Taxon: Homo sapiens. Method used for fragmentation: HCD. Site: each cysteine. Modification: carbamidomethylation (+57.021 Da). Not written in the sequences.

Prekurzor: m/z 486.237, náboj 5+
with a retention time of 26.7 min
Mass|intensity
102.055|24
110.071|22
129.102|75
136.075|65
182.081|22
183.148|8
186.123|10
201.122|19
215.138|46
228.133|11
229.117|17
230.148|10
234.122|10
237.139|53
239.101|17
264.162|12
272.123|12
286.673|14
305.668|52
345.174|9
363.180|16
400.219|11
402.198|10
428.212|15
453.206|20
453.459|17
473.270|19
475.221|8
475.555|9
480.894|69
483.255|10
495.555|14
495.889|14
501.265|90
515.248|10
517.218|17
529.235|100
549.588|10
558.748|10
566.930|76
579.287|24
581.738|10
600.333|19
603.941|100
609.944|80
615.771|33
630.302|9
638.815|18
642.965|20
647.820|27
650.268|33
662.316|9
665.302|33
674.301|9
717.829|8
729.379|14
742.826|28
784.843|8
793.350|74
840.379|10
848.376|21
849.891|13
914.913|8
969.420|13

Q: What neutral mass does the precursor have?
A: Subtract 1.00728 from the m/z and multiply the result by 5: 2426.149 Da.

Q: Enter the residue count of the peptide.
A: Length: 21 residues.

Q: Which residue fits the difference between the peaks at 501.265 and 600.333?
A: The spacing comes out at 99.068. That corresponds to valine (V), residue mass 99.068.

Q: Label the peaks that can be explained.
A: {"182.081": "y1", "239.101": "y2", "517.218": "y8^2", "581.738": "y9^2", "650.268": "y10^2", "742.826": "y12^2", "495.555": "y12^3", "793.350": "y13^2", "529.235": "y13^3", "849.891": "y14^2", "566.930": "y14^3", "609.944": "y15^3", "642.965": "y16^3", "230.148": "b2", "345.174": "b3", "402.198": "b4", "501.265": "b5", "600.333": "b6", "729.379": "b7", "784.843": "y13-NH3^2", "483.255": "b5-H2O", "473.270": "a5", "186.123": "internal GK", "201.122": "internal VE-CO", "215.138": "internal IT", "229.117": "internal VE", "272.123": "internal DGV", "400.219": "internal KDGV", "102.055": "imm. E", "110.071": "imm. H", "136.075": "imm. Y", "495.889": "y12^3 iso1"}

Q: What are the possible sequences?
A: TKDGVVEITGKHEERQDEHGY
How sure: very high